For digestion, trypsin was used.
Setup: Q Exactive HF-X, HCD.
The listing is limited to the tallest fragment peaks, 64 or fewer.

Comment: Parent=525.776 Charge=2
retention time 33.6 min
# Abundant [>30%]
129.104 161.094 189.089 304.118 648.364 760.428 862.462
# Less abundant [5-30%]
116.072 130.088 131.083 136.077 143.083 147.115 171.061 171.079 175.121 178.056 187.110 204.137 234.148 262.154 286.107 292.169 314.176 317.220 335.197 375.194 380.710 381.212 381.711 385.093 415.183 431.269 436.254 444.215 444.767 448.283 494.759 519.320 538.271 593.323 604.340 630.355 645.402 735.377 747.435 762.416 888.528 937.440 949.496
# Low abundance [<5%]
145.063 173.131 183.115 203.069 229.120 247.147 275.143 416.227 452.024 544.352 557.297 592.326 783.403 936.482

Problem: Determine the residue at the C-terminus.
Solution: The residue is lysine (K).

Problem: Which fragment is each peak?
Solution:
- y1 +K, 147.115
- y2 +S, 234.148
- y3 +T, 335.197
- y4 +L, 448.283
- y5 +A, 519.320
- y6 +E, 648.364
- y7 +V, 747.435
- y8 +D, 862.462
- y9 +S, 949.496
- b2 +TS, 189.089
- b3 +D, 304.118
- y1-H2O, 129.104
- y1-NH3, 130.088
- y6-H2O, 630.355
- b2-H2O, 171.079
- b3-H2O, 286.107
- a2, 161.094
- internal-SD, 203.069
- internal-VE, 229.120
- internal-EAL, 314.176

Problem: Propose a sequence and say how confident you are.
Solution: {"TSDVEALTSK": "99%"}
Looks chimeric with: YKDTLNLGK, charge 2, m/z 526.30; its peaks: y2 204.137, b2 292.169, y3 317.220, y4 431.269, y5 544.352, y6 645.402, b6 735.377, y7 760.428, y8 888.528